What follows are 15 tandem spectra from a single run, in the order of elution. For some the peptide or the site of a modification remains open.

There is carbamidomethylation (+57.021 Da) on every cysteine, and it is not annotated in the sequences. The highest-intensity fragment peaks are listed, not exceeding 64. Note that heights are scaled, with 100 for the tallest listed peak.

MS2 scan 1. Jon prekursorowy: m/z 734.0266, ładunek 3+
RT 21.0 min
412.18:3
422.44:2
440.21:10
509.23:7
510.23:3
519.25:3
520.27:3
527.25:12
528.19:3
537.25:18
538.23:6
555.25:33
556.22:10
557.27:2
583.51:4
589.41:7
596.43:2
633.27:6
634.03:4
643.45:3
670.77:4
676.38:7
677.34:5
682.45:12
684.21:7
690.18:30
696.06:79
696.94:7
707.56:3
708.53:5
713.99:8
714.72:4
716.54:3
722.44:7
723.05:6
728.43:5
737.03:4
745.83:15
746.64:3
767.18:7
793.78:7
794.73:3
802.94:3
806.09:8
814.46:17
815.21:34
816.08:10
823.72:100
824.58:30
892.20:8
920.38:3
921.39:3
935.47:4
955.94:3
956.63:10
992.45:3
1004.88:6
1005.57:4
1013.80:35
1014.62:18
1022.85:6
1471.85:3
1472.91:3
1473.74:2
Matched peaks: y13^2 (690.18), y15^2 +GP (767.18), y16^2 +P[Oxidation] (823.72), y17^2 +H (892.20), y21^3 (696.06), b6 (555.25), b10 (935.47), b11 +G (992.45), b21^2 (1013.80), y16-H2O^2 (814.46), b6-H2O (537.25), a6 (527.25), b6-H2O iso1 (538.23), b6 iso1 (556.22)
Peptide candidates:
* DGTSGHP[Oxidation]GPIGPP[Oxidation]GPRGNRGER, probability 70%
Observed mass: 2199.058 Da

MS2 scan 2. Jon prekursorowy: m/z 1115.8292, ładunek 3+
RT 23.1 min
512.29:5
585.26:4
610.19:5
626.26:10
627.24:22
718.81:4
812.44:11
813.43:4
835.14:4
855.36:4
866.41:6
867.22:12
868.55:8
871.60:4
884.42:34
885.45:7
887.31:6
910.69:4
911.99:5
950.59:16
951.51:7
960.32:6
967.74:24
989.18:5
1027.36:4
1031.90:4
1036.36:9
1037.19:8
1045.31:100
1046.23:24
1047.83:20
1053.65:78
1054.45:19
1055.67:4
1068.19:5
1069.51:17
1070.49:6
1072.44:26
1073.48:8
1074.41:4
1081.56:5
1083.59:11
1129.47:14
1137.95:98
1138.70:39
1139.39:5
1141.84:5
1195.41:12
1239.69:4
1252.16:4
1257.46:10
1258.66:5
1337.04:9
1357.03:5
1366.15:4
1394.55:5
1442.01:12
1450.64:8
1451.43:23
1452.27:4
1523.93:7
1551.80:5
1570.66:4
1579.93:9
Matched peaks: y10 (950.59), y13^2 +SGR (626.26), y22^2 (1045.31), y24^2 +GK (1137.95), y25^2 +D (1195.41), y26^2 +N (1252.16), y28^2 +P[Oxidation]G (1337.04), y31^2 +P[Oxidation]GG (1450.64), b12 (1072.44), b13 +G (1129.47), b14 +K (1257.46), y5-NH3 (512.29), y31^3 or y20^2 (967.74), y22-H2O^2 or y22-NH3^2 (1036.36), y31-H2O^2 or y31-NH3^2 (1442.01), y10 iso1 (951.51), b12 iso1 (1073.48)
Peptide candidates:
* GMP[Oxidation]GSP[Oxidation]GGP[Oxidation]GNDGKPGP[Oxidation]P[Oxidation]GSQGESGRP[Oxidation]GPPGP[Oxidation]SGPR, probability 15%
* GM[Oxidation]PGSP[Oxidation]GGP[Oxidation]GNDGKPGP[Oxidation]P[Oxidation]GSQGESGRP[Oxidation]GPP[Oxidation]GPSGPR, probability 15%
* GM[Oxidation]PGSP[Oxidation]GGP[Oxidation]GNDGKP[Oxidation]GPP[Oxidation]GSQGESGRP[Oxidation]GPPGP[Oxidation]SGPR, probability 5%
Same sequence; the site is what is uncertain.
Observed mass: 3344.466 Da

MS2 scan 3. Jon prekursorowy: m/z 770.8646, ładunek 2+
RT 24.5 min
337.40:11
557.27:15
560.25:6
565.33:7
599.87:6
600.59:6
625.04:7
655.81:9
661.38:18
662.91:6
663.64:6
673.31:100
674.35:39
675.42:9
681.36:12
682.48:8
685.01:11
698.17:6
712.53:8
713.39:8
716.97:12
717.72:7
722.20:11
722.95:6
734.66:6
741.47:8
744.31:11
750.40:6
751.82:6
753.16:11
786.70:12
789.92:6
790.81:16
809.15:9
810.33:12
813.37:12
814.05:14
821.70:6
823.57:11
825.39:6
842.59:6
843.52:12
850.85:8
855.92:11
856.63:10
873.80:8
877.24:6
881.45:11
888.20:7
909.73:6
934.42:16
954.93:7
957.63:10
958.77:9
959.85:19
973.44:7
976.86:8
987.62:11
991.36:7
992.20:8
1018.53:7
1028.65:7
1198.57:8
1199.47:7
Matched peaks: y6 (681.36), y7 +E (810.33), y8 +A (881.45), y9 +H (1018.53), y10^2 +T (560.25), y11^2 +E (625.04), b8 (973.44), b6-H2O (713.39)
Peptide candidates:
* YEETHAELEASQK[Label:13C(6)], probability 90%
Theoretical neutral mass: 1539.7148 Da
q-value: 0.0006
Observed mass: 1539.715 Da

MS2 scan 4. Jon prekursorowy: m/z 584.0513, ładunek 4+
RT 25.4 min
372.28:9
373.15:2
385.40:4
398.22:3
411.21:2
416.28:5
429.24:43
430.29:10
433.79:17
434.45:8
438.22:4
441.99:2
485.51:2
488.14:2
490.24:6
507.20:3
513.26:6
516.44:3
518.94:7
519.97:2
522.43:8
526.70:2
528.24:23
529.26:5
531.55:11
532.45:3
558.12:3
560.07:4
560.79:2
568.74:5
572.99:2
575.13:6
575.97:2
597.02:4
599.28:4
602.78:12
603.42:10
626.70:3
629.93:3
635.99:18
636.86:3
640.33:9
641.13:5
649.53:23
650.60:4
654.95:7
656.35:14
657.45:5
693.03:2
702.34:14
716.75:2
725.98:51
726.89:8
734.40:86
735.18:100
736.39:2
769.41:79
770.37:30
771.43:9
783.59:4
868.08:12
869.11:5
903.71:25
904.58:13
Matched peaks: y4 (372.28), y5 +G (429.24), y6 +V (528.24), y7 +A (599.28), y8 +G (656.35), y9 +P[Oxidation] (769.41), y10^2 +P (433.79), y23^3 (702.34), b14^2 (649.53), b16^2 +P[Oxidation]G (734.40), b19^2 +PP[Oxidation]G (868.08), b20^2 +A (903.71), b21^3 +V (635.99), y5-H2O (411.21), b20^3 or y20^3 (602.78), b14-H2O^2 or y21^3 (640.33), y4 iso1 (373.15), y5 iso1 (430.29), y8 iso1 (657.45), y9 iso1 (770.37)
Peptide candidates:
* GTAGEP[Oxidation]GKAGERGLP[Oxidation]GPP[Oxidation]GAVGPAGK, probability 75%
Observed mass: 2332.176 Da

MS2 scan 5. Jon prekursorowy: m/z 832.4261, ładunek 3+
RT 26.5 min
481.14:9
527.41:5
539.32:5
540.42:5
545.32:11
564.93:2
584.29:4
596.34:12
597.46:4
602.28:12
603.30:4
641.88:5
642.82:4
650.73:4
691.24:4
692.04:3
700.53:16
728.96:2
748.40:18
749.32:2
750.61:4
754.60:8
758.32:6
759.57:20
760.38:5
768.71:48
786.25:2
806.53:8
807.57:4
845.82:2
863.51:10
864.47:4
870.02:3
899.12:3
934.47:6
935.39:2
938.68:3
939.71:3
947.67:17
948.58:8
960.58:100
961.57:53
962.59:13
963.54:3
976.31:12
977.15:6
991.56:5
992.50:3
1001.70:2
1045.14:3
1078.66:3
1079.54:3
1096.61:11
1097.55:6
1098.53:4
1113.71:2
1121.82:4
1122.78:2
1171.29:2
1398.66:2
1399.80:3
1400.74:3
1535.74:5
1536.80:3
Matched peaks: y5 (539.32), y6 +G (596.34), y8 +PI (806.53), y9 +G (863.51), y10 +P (960.58), y10^2 (481.14), y15 (1399.80), y15^2 (700.53), y19^2 (899.12), y20^2 +P (947.67), y21^2 +G (976.31), y24^2 +GPH (1121.82), y24^3 (748.40), y25^2 +V (1171.29), b6 (545.32), b7 +G (602.28), b12 (1096.61), b16 (1398.66), b17 +H (1535.74), b17^2 (768.71), b7-H2O (584.29), b12-H2O (1078.66), b17-H2O^2 (759.57), y6 iso1 (597.46), b7 iso1 (603.30), y8 iso1 (807.57), y9 iso1 (864.47), y10 iso1 (961.57), y15 iso1 (1400.74), b17 iso1 (1536.80)
Peptide candidates:
* GPVGPHGPPGKDGTSGHPGPIGPP[Oxidation]GPR, probability 65%
Observed mass: 2494.256 Da

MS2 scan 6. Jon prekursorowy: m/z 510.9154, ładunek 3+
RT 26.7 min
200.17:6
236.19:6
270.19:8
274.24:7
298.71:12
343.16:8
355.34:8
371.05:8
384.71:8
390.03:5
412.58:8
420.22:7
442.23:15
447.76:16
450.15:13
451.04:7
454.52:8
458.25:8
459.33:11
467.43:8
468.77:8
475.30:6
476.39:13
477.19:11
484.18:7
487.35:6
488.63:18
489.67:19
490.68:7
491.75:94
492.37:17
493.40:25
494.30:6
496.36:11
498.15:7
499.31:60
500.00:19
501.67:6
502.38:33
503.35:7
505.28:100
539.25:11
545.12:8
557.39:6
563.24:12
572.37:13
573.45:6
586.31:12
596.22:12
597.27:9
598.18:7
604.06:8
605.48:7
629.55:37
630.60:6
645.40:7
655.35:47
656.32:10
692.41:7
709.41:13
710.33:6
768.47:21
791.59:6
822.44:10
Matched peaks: y4 (442.23), y5 +P (539.25), y6 +G (596.22), y6^2 (298.71), y7 +I (709.41), y10^2 +P[Oxidation]GP (488.63), y11^2 +H (557.39), y13^2 +SG (629.55), b3 +DGT (274.24), b9 (822.44), b4-H2O (343.16), b10-H2O^2 (459.33), precursor-H2O^3 (505.28), y7 iso1 (710.33)
Peptide candidates:
* DGTSGHP[Oxidation]GPIGPP[Oxidation]GPR, probability 55%
* DGTSGHPGP[Oxidation]IGPP[Oxidation]GPR, probability 5%
Same sequence; the site is what is uncertain.
Observed mass: 1529.724 Da

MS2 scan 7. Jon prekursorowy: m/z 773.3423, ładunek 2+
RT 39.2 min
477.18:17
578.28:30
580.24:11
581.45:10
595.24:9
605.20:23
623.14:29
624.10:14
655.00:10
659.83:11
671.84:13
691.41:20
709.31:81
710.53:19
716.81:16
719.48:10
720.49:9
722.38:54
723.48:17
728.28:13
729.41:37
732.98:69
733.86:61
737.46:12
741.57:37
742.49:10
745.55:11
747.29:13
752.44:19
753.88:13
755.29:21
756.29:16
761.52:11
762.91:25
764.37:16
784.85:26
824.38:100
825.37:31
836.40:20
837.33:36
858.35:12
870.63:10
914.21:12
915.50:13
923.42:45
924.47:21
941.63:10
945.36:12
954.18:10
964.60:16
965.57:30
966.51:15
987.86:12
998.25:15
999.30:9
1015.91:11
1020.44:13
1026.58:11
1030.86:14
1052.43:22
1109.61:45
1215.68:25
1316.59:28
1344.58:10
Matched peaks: y6 (709.31), y7 +D (824.38), y8 +V (923.42), y9 +W (1109.61), b5 (623.14), b6 +V (722.38), b7 +D (837.33), b5-H2O (605.20), a9 (1020.44), a5 or y5-NH3 (595.24), precursor-H2O^2 (764.37), b5 iso1 (624.10), b6 iso1 (723.48), y7 iso1 (825.37), y8 iso1 (924.47)
Peptide candidates:
* SGEYWVDPNQGCK[Label:13C(6)], probability 75%
Observed mass: 1544.670 Da

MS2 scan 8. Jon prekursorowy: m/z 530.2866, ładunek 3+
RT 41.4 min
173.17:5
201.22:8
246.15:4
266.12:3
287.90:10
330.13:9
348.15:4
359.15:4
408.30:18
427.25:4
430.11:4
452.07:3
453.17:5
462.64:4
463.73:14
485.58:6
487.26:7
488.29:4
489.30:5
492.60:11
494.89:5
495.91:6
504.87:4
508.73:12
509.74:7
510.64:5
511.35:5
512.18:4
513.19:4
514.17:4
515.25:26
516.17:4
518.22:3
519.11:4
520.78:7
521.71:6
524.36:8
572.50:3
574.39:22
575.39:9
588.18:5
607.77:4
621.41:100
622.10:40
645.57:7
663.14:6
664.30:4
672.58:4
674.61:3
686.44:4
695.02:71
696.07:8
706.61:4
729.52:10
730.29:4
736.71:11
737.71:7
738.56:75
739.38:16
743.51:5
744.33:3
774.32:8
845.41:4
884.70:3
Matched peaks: y7^2 (408.30), y9^2 +VD (515.25), y11^2 +PD (621.41), y12^2 +M[Oxidation] (695.02), y12^3 (463.73), y13^2 +S (738.56), b2 +IS (201.22), b3 +M[Oxidation] (348.15), b7 (774.32), y13-H2O^2 (729.52), b4-H2O (427.25), a2 (173.17), b3-H2O or b6^2 (330.13), y13^3 or b9-H2O^2 (492.60)
Peptide candidates:
* ISM[Oxidation]PDVDLNFK[Label:13C(6)]GPK[Label:13C(6)], probability 99%
Theoretical neutral mass: 1587.8369 Da
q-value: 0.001
Observed mass: 1587.838 Da

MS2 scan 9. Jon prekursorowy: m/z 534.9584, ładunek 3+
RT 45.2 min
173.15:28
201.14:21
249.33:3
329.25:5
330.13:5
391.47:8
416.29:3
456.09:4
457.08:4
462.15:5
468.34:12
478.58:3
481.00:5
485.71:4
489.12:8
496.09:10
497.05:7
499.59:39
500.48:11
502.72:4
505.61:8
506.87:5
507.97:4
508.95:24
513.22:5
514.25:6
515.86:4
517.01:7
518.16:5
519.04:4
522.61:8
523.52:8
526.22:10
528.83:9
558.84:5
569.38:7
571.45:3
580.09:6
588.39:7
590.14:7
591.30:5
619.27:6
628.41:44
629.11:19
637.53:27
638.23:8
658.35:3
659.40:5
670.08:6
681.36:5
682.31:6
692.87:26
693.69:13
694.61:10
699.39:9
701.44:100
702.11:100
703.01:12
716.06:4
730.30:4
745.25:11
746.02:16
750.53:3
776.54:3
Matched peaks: y7^2 (391.47), y11^2 (628.41), y12^2 +M[Oxidation] (702.11), y13^2 +S (745.25), b2 +IS (201.14), y12-H2O^2 (692.87), a2 (173.15), b8^2 or y12^3 (468.34)
Peptide candidates:
* ISM[Oxidation]PDFDLNLK[Label:13C(6)]GPK[Label:13C(6)], probability 50%
Observed mass: 1601.853 Da

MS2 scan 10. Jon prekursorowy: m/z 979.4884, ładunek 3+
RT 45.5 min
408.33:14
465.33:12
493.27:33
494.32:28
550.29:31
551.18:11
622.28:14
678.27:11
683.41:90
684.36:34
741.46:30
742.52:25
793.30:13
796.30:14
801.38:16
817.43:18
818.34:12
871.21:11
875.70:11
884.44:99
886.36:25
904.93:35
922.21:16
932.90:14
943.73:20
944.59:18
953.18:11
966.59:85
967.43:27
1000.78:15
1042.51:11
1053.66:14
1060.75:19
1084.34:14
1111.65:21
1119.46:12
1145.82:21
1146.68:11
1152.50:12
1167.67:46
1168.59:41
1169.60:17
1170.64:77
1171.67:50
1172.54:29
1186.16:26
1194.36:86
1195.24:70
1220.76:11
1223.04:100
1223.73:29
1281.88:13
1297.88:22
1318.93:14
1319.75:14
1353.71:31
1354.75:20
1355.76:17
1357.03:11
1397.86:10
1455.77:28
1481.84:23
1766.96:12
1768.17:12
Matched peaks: y7 (683.41), y10 +P[Oxidation]GL (966.59), y11 +S (1053.66), y13 +GG (1167.67), y15 +GE (1353.71), y16 +K (1481.84), y16^2 (741.46), y19 +P[Oxidation]GD (1766.96), y23^2 (1060.75), y25^2 +P[Oxidation]G (1145.82), y26^2 +P (1194.36), y27^2 +G (1223.04), b6 (493.27), b7 +G (550.29), b10 +PP[Oxidation]G (817.43), b14 (1170.64), b17 +P[Oxidation]GD (1455.77), y29-H2O^2 (1318.93), a6 (465.33), b21-H2O^2 or y30^3 (904.93), b13 or b24^2 (1042.51), b7 iso1 (551.18), y7 iso1 (684.36), b10 iso1 (818.34), y10 iso1 (967.43), y13 iso1 (1168.59), b14 iso1 (1171.67), y15 iso1 (1354.75)
Peptide candidates:
* GPAGPIGPP[Oxidation]GPAGQP[Oxidation]GDKGEGGSP[Oxidation]GLP[Oxidation]GIAGPR, probability 35%
Observed mass: 2935.443 Da

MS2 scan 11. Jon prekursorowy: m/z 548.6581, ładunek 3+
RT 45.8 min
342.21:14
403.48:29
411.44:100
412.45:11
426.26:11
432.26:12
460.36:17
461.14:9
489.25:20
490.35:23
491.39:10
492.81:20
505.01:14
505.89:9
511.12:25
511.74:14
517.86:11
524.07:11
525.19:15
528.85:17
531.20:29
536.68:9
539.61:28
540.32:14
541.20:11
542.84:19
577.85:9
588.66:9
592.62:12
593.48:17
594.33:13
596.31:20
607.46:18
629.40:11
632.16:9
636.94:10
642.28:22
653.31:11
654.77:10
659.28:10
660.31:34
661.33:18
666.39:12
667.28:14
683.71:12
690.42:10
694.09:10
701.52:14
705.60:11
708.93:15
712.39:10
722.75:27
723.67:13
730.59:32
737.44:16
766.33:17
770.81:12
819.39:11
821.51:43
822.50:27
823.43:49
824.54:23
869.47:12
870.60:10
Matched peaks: y4 (426.26), y6 +GL (596.31), y8 +PQ (821.51), y8^2 (411.44), y9^2 +Y (492.81), b6 (660.31), b7 +Y (823.43), b6 iso1 (661.33), y8 iso1 (822.50), b7 iso1 (824.54)
Peptide candidates:
* K[Label:13C(6)]LTPITYPQGLAMAK[Label:13C(6)], probability 98%
Theoretical neutral mass: 1642.9519 Da
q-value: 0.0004
Observed mass: 1642.952 Da

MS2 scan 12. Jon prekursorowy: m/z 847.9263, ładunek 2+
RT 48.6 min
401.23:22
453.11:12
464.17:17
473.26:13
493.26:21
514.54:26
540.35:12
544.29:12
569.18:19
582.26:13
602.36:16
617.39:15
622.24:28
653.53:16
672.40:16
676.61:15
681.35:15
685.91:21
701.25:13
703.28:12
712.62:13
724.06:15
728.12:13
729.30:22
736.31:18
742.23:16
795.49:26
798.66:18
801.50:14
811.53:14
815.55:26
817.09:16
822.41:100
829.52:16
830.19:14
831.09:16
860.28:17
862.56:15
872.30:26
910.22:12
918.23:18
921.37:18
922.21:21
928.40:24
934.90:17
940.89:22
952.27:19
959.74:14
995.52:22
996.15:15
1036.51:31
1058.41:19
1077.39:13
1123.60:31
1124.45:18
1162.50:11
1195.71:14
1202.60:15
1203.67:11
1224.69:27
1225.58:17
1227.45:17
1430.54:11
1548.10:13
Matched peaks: y5 (493.26), y6 +E (622.24), y8 +SL (822.41), y9 +V (921.37), y10 +D (1036.51), y11 +S (1123.60), y12 +T (1224.69), b11 (1202.60), b4-H2O (453.11), a5 (544.29), y11 iso1 (1124.45), b11 iso1 (1203.67), y12 iso1 (1225.58)
Peptide candidates:
* LDIETSDVSLEGPEGK[Label:13C(6)], probability 90%
Theoretical neutral mass: 1693.8354 Da
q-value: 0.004
Observed mass: 1693.838 Da

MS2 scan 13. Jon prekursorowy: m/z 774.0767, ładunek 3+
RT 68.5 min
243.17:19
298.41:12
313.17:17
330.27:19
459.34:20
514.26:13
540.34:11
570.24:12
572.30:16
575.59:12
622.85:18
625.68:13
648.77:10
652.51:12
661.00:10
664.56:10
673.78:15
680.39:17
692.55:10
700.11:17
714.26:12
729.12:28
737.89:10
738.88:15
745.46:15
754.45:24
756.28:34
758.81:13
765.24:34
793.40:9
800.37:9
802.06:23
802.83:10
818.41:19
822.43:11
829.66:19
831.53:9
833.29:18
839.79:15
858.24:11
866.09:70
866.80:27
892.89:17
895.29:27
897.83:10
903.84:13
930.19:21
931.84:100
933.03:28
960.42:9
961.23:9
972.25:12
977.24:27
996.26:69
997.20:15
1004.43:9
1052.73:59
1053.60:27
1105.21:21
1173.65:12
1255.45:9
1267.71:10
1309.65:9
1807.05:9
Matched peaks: y12^2 (745.46), y13^2 +I (802.06), y14^2 +Q (866.09), y15^2 +M (931.84), y16^2 +E (996.26), y16^3 (664.56), y17^2 +L (1052.73), b3 +TDL (330.27), b4 +E (459.34), b7 +MQI (831.53), b8 +E (960.42)
Peptide candidates:
* TDLEMQIEQLNEELAYLK[Label:13C(6)]K[Label:13C(6)], probability 90%
Theoretical neutral mass: 2319.2071 Da
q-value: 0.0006
Observed mass: 2319.208 Da

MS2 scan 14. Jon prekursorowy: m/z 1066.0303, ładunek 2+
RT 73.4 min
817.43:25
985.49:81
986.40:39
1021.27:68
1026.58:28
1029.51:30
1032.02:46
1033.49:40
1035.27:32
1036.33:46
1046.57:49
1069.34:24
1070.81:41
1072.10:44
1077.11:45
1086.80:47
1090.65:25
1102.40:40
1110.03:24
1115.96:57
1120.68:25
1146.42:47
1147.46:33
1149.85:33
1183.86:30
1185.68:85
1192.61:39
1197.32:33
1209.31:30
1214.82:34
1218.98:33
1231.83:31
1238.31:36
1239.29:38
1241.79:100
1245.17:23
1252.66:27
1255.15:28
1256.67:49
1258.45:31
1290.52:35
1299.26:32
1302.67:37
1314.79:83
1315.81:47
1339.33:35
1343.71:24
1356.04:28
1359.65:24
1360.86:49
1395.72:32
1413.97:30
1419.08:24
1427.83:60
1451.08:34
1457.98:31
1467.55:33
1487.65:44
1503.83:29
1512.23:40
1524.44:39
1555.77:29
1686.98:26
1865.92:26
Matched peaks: y8 (985.49), y10 +SL (1185.68), y11 +E (1314.79), y12 +I (1427.83), y13 +Q (1555.77), y14 +M (1686.98), b7 (817.43), b9 +ES (1033.49), b16 (1865.92), y8 iso1 (986.40), y11 iso1 (1315.81)
Peptide candidates:
* SDLEMQIESLNEELAYLK[Label:13C(6)], probability 85%
Theoretical neutral mass: 2130.0498 Da
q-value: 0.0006
Observed mass: 2130.046 Da

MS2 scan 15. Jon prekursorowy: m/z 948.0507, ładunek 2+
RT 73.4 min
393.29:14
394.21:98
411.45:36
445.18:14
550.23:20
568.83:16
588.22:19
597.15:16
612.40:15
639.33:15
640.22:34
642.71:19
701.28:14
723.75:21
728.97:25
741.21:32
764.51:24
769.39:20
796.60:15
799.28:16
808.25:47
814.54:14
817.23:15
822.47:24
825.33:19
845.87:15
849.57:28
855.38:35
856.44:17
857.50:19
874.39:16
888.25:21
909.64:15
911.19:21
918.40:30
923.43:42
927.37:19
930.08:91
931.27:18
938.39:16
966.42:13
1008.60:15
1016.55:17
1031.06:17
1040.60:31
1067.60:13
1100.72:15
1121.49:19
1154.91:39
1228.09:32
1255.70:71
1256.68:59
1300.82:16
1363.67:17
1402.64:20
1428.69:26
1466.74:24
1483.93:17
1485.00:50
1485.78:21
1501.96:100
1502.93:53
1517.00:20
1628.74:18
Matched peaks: y4 (394.21), y8 (855.38), y10 +LV (1067.60), y12 +TS (1255.70), b10 (1040.60), b13 +NTF (1402.64), b14 +V (1501.96), b9-H2O (923.43), b14-H2O (1483.93), a6 (612.40), y6 or b6 (640.22), y7 or b7 (741.21), y11 or b11 (1154.91), y8 iso1 (856.44), y12 iso1 (1256.68), b14 iso1 (1502.93)
Peptide candidates:
* ILVNSITSLVNTFVPSGK[Label:13C(6)], probability 85%
Theoretical neutral mass: 1894.0871 Da
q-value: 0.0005
Observed mass: 1894.087 Da

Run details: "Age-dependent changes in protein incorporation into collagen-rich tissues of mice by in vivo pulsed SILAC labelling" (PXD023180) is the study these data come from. The material is from Mus musculus. Sample conditions: treatment: pulsed SILAC heavy lysine diet. Proteins were digested with trypsin. Fragmented by CID. MS2 resolution: low (0.5 m/z tolerance).